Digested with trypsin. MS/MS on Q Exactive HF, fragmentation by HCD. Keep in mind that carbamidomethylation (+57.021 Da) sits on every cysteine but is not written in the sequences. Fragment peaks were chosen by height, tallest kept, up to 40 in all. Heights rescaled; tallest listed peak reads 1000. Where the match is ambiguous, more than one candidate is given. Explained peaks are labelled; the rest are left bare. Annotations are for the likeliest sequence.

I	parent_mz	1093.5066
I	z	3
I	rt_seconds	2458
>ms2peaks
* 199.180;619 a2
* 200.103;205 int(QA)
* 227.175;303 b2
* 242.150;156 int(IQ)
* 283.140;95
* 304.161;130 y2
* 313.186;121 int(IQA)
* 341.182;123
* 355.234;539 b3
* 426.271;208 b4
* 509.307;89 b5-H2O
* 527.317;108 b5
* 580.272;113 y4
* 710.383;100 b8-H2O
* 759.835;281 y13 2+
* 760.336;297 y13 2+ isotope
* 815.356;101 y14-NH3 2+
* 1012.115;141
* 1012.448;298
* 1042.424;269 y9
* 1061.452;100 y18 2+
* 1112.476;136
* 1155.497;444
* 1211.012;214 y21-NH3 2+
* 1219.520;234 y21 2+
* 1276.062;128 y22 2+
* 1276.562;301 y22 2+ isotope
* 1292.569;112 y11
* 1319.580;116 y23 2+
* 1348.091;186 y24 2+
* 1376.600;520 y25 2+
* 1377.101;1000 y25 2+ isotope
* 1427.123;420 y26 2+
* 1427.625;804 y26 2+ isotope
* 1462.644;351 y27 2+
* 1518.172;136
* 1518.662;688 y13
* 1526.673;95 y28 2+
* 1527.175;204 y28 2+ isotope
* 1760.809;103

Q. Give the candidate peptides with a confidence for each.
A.
1. IIQATGGSIQSTCSDIQPEHLGTCGSFEER: 0.99

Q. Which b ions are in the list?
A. b2, b3, b4 and b5.